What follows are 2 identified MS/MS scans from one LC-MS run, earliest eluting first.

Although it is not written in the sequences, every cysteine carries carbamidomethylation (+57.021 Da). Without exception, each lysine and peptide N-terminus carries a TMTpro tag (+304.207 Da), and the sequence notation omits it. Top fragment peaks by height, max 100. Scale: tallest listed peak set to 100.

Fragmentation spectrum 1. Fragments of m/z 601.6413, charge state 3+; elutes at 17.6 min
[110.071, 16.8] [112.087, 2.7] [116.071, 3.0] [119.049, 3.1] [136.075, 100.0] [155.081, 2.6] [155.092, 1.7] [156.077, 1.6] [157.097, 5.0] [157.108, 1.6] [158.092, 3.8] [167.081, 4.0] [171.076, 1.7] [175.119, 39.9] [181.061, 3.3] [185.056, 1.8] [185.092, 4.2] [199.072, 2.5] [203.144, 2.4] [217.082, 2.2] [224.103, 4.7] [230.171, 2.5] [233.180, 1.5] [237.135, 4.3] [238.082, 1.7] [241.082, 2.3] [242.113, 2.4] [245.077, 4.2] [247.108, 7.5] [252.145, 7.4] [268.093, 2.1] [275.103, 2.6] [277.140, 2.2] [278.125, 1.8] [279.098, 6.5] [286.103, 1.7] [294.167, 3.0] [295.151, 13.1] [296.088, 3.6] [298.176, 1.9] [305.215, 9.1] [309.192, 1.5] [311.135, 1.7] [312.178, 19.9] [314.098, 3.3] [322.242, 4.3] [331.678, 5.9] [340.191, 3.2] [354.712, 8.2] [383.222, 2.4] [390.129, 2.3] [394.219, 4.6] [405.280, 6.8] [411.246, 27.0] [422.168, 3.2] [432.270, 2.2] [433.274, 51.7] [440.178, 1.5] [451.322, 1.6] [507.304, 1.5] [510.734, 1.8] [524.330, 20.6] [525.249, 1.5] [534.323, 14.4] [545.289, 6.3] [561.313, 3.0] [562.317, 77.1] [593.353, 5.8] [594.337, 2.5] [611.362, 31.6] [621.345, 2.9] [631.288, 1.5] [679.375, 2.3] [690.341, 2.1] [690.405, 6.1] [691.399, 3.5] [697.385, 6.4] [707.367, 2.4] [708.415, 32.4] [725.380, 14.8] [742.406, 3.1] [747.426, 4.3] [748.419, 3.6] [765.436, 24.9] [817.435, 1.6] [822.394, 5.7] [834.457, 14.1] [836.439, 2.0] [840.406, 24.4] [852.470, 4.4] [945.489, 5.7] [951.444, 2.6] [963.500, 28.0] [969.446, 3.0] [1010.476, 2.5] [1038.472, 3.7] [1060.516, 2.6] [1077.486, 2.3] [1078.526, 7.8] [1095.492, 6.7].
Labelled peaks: y(1)+ (175.12); y(2)+ (312.18); y(3)+ (411.25); y(4)+ (524.33); y(5)+ (611.36); y(6)+ (708.42); y(6)++ (354.71); y(7)+ (765.44); y(7)++ (383.22); y(8)+ (834.46); y(9)+ (963.50); y(10)+ (1078.53); b(1)+ (433.27); b(2)+ (562.32); b(3)+ (725.38); b(4)+ (840.41); b(5)+ (969.45); b(6)+ (1038.47); b(7)+ (1095.49); y(1)-H2O+ (157.11); y(1)-NH3+ (158.09); y(2)-H2O+ (294.17); y(2)-NH3+ (295.15); y(3)-NH3+ (394.22); y(4)-NH3+ (507.30); y(5)-H2O+ (593.35); y(5)-NH3+ (594.34); y(6)-H2O+ (690.41); y(7)-H2O+ (747.43); y(8)-NH3+ (817.44); y(9)-H2O+ (945.49); y(10)-H2O+ (1060.52); b(2)-NH3+ (545.29); b(3)-H2O+ (707.37); b(4)-H2O+ (822.39); b(5)-H2O+ (951.44); b(7)-H2O+ (1077.49); a(1)+ (405.28); a(2)+ (534.32); a(3)+ (697.39); a(6)+ (1010.48); internal-GP (155.08); internal-PS-CO (157.10); internal-PS-H2O (167.08); internal-ES(-h2o)-CO (171.08); internal-ES(-h2o)-H2O (181.06); internal-PS (185.09); internal-ES(-h2o) (199.07); internal-DE-CO (217.08); internal-S(-h2o)GP (224.10); internal-VH (237.14); internal-GPS (242.11); internal-DE (245.08); internal-YD (279.10); internal-DES(-h2o)-H2O (296.09); internal-PSI (298.18); internal-S(-h2o)GPS (311.14); internal-DES(-h2o) (314.10); imm H (110.07); imm R-NH3 (112.09); imm Y (136.08); tag ion (305.22)
Leading candidate: QEYDES(-h2o)GPSIVHR (0.85) or something else (0.15)
Mass error: +5.6 ppm; Bond coverage: 12 of 12; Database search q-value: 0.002; Residues the ladder does not order: none

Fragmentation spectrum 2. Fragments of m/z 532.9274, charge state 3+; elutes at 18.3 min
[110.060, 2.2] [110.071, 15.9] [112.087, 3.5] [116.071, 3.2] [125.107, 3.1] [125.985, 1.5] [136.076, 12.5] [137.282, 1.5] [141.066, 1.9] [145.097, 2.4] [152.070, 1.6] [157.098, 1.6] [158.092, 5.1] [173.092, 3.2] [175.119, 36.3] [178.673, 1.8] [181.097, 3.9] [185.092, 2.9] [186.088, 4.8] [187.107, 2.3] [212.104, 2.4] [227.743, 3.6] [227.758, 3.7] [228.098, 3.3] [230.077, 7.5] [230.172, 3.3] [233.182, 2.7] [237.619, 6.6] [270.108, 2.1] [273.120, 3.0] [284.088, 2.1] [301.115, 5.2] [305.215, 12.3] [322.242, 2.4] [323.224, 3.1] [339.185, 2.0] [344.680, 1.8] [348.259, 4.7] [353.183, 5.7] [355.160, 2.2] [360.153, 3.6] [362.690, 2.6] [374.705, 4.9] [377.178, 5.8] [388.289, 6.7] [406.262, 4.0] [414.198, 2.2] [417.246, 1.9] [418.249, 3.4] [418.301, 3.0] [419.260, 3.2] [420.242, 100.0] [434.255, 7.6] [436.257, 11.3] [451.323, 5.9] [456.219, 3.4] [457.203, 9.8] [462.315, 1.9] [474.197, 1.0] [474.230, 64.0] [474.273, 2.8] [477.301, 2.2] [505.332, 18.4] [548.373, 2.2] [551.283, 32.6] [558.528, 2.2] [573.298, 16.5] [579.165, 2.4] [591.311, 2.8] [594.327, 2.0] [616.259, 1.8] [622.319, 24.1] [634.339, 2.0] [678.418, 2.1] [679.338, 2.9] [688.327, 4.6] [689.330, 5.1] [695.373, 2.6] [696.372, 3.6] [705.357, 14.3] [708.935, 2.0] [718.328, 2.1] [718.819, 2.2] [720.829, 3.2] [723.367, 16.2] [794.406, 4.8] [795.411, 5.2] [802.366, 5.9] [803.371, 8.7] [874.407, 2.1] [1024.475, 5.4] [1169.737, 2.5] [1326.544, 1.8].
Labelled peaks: y(1)+ (175.12); y(3)+ (377.18); y(4)+ (474.23); y(4)++ (237.62); y(5)+ (573.30); y(6)+ (688.33); y(7)+ (802.37); b(1)+ (436.26); b(2)+ (551.28); b(3)+ (622.32); b(4)+ (723.37); b(5)+ (794.41); y(1)-NH3+ (158.09); y(2)-NH3+ (273.12); y(3)-NH3+ (360.15); y(4)-H2O+ (456.22); y(4)-NH3+ (457.20); b(4)-H2O+ (705.36); a(3)+ (594.33); a(4)+ (695.37); internal-AT-CO (145.10); internal-PS-CO (157.10); internal-AT (173.09); internal-PS (185.09); internal-AN (186.09); internal-ND (230.08); internal-AND (301.12); imm R-NH3 (112.09); tag ion (305.22); y(6)+ 13C (689.33); a(4)+ 13C (696.37); b(5)+ 13C (795.41); y(7)+ 13C (803.37)
Leading candidate: MDATANDVPSDR with an M+1 precursor (0.99)
Bond coverage: 10 of 11; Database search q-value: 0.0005; Organism: Homo sapiens; Residues the ladder does not order: S10-D11

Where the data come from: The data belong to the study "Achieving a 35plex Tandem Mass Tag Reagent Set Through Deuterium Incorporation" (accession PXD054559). Sample organism: Homo sapiens. Sample details: material: cells. Enzyme: trypsin. Precursor fragmentation: HCD.